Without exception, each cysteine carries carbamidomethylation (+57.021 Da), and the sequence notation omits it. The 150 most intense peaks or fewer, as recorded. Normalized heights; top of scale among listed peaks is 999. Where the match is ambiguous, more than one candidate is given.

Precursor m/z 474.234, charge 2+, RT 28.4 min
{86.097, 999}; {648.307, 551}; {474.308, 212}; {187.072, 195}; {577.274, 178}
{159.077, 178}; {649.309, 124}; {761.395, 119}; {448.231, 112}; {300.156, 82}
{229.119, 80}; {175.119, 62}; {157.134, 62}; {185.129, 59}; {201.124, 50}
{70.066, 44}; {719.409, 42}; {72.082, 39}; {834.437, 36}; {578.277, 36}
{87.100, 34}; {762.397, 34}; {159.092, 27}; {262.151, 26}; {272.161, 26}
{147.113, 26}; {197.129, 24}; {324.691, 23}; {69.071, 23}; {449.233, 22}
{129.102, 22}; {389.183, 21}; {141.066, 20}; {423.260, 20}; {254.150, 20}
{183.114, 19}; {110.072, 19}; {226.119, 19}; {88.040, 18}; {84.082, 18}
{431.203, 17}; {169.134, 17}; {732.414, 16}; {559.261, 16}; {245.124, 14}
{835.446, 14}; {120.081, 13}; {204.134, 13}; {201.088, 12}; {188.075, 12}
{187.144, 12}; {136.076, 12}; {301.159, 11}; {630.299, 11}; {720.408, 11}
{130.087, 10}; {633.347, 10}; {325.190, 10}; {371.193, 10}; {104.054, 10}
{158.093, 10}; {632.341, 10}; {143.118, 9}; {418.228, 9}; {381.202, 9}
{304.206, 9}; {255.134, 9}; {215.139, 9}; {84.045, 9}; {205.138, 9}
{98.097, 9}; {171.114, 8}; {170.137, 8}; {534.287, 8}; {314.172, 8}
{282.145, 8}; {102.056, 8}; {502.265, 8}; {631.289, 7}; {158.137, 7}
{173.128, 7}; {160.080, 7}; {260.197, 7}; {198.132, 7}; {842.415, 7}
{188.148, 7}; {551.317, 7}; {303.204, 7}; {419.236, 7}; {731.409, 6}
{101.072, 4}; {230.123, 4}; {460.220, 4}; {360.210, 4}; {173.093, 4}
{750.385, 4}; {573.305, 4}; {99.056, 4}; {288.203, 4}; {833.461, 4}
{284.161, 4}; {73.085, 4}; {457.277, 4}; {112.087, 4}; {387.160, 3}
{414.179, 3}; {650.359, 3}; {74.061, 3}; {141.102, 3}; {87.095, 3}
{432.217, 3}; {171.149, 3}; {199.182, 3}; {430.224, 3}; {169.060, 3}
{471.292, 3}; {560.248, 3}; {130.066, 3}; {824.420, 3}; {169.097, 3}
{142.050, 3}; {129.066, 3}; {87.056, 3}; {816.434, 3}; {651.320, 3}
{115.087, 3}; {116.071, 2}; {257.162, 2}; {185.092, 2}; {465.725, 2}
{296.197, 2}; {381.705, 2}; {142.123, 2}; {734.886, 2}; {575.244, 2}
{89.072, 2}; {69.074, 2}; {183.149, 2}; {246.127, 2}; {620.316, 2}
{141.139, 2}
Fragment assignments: L/I immonium = 86.097, y5 = 648.307, b2 = 187.072, y4 = 577.274, a2 = 159.077, y5 13C = 649.309, y6 = 761.395, y3 = 448.231, b3 = 300.156, y1 = 175.119, internal AI-CO = 157.134, internal AI = 185.129, y4 13C = 578.277, L/I immonium 13C = 87.100, y6 13C = 762.397, W immonium = 159.092, y2 = 262.151, a3 = 272.161, y3 13C = 449.233, a1 = 88.040, y3-NH3 = 431.203, y4-H2O = 559.261, y2-NH3 = 245.124, internal AE = 201.088, b2 13C = 188.075, b3 13C = 301.159, y5-H2O = 630.299, b4 = 371.193, y1-NH3 = 158.093, y6++ = 381.202, E-H2O immonium = 84.045, internal IAE = 314.172, b3-H2O = 282.145, E immonium = 102.056, y5-NH3 = 631.289, internal AI-CO 13C = 158.137, a2 13C = 160.080, internal AE-CO = 173.093, R-NH3 immonium = 112.087, y3-H2O = 430.224, b2-H2O = 169.060, y4-NH3 = 560.248, precursor-NH3++ = 465.725, y6++ 13C = 381.705, y2-NH3 13C = 246.127
Assignment: DAIAEWSR
Certainty: confident
PTMs: none; Theoretical neutral mass: 946.4508 Da; Intensity explained: 72%; Bond coverage: 6 of 7; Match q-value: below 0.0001; Source protein: 4-hydroxyphenylacetate 3-monooxygenase, oxygenase component (hpaB, A0A6L9JNE8); Residues: 98-105; Taxon: Photorhabdus laumondii; Neutral mass: 946.453 Da; Order not fixed by the main ion series: D1-A2

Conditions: Sample source (organism): Photorhabdus laumondii. The peptides come from proteins digested with trypsin. Measured on Q Exactive.